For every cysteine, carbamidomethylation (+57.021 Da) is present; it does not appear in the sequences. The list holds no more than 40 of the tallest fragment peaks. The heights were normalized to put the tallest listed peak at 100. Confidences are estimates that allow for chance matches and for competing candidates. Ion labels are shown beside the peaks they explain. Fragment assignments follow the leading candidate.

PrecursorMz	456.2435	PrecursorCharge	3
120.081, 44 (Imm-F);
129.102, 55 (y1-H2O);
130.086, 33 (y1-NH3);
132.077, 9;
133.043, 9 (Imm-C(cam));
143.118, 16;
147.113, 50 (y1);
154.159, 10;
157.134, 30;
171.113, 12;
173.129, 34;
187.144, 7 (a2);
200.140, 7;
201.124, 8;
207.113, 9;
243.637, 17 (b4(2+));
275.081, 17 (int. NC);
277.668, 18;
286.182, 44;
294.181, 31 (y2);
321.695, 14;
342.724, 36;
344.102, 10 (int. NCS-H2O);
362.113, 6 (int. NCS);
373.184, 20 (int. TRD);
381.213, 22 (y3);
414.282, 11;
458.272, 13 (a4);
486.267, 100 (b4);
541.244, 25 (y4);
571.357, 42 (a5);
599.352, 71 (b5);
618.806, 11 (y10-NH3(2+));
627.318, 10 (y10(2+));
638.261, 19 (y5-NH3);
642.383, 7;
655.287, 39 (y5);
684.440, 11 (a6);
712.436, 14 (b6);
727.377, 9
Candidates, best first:
1) LTRDLLNCSFK (prob. 99%)
Formula: C59H99N17O18S | Intensity explained: 71% | Bonds covered: 8 of 10 | Taxon: Mus musculus | Measured neutral mass: 1365.709 Da | Order not shown by the fragments: T2-D4

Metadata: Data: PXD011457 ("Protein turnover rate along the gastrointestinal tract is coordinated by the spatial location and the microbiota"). organism=Mus musculus. Conditions of this sample: fraction: SAX fraction pH 11. The proteins had been digested by trypsin. Acquired with HCD fragmentation.